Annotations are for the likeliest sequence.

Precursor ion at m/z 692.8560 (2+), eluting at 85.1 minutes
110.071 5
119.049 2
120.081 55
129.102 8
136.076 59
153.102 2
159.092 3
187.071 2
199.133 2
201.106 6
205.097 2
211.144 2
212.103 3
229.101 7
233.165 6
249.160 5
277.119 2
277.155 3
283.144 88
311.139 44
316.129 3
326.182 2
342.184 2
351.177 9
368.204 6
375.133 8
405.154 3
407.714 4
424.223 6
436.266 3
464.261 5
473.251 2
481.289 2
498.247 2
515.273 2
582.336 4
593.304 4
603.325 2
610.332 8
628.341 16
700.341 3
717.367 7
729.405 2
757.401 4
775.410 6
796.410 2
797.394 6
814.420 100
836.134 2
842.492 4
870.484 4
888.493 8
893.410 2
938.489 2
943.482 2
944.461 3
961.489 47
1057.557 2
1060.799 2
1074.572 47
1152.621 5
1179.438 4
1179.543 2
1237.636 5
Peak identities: 120.081 (Imm-F) | 136.076 (Imm-Y) | 159.092 (Imm-W) | 205.097 (y1) | 212.103 (PN internal) | 249.160 (YL-CO internal) | 277.155 (YL internal) | 283.144 (a2) | 311.139 (b2) | 316.129 (y2-H2O) | 368.204 (PNR internal) | 407.714 (y6++) | 424.223 (b3) | 481.289 (PNRL internal) | 515.273 (FPNR internal) | 603.325 (y4) | 610.332 (PNRLE internal) | 700.341 (y5-NH3) | 717.367 (y5) | 796.410 (y6-H2O) | 797.394 (y6-NH3) | 814.420 (y6) | 938.489 (b7) | 943.482 (y7-H2O) | 944.461 (y7-NH3) | 961.489 (y7) | 1074.572 (y8) | 1237.636 (y9)
Possible identities:
- FYLFPNRLEW	99%
Precursor error: -0.1 ppm
Bond coverage: 8 of 9
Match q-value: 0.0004
Order not shown by the fragments: L8-E9

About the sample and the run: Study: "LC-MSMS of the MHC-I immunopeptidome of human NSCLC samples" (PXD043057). Species sampled: Homo sapiens. Experimental condition: material: lung tumor tissue; clinical group: non-small cell lung carcinoma; extract: MHC class I immunoprecipitation (W6/32), eluted peptides. Digestion protocol: none (no protease). Recorded on orbitrap.